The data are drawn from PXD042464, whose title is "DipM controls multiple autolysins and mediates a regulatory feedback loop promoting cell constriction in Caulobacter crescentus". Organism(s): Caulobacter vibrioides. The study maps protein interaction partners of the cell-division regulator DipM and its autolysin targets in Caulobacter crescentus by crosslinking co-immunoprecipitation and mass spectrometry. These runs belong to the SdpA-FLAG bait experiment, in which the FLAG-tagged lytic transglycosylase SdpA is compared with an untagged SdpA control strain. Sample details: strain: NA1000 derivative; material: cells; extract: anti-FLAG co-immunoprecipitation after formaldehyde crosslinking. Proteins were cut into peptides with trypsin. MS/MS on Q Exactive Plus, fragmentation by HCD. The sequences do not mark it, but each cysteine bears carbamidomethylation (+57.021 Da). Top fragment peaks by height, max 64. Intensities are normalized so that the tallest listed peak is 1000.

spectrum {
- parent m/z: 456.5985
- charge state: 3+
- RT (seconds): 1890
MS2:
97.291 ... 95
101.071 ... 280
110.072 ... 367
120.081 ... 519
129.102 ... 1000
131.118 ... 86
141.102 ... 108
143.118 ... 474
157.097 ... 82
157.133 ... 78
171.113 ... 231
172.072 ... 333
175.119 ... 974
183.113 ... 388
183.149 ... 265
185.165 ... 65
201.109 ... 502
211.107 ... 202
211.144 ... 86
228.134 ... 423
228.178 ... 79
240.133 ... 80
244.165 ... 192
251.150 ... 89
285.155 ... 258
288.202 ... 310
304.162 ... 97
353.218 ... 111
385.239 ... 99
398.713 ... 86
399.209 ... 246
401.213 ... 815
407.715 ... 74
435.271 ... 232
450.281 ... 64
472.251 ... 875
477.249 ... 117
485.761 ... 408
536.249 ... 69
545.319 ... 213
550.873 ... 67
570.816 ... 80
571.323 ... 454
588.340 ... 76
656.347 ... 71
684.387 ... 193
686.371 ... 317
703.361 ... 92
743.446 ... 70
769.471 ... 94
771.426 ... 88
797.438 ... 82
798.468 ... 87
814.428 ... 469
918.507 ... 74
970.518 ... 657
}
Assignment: AKLHFSLVAPER [99%]
Mods: none | Intensity explained: 39% | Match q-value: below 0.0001 | Protein's organism: Caulobacter vibrioides | Order taken from the database: A1-H4
Peak annotations: immonium H = 110.072, immonium F = 120.081, y1 = 175.119, b2-NH3 = 183.113, y3^2 = 201.109, y2 = 304.162, y3 = 401.213, b4 = 450.281, y4 = 472.251, y5 = 571.323, b11-H2O^2 = 588.340, b6 = 684.387, y7 = 771.426, y8 = 918.507